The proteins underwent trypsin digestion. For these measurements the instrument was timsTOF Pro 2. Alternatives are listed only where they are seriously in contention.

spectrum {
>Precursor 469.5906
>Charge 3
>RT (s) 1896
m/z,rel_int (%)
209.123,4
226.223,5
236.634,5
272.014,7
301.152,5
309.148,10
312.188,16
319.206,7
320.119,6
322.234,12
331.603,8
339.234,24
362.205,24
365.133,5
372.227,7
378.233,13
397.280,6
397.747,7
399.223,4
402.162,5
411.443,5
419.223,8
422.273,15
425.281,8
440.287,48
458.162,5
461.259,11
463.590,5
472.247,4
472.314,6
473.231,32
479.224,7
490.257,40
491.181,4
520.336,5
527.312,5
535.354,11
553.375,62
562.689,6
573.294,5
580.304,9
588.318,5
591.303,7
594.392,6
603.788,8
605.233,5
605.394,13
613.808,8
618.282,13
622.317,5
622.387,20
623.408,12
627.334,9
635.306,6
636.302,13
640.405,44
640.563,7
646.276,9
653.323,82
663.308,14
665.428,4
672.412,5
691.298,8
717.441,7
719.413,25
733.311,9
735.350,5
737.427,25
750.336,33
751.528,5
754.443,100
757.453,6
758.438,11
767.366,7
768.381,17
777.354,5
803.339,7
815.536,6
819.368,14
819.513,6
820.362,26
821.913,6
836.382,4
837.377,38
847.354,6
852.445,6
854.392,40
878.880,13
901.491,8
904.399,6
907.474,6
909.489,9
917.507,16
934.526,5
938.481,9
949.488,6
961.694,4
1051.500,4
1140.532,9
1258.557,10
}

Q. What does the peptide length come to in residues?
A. Number of residues: 12.

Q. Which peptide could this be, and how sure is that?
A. KPLTLSNYQTNK (confidence 99%)

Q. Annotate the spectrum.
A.
236.634: y4-H2O^2
312.188: b6-NH3^2
339.234: b3
362.205: y3
422.273: b4-H2O
440.287: b4
463.590: precursor-H2O^3
472.247: y4-H2O
473.231: y4-NH3
490.257: y4
535.354: b5-H2O
553.375: b5
591.303: y10^2
622.317: b11-NH3^2
622.387: b6-H2O
635.306: y5-H2O
636.302: y5-NH3
640.405: b6
653.323: y5
737.427: b7-NH3
750.336: y6-NH3
754.443: b7
767.366: y6
836.382: y7-H2O
837.377: y7-NH3
854.392: y7
917.507: b8
949.488: y8-H2O
1051.500: y9-NH3

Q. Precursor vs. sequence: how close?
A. The expected m/z is 469.5928, making the error -4.7 ppm.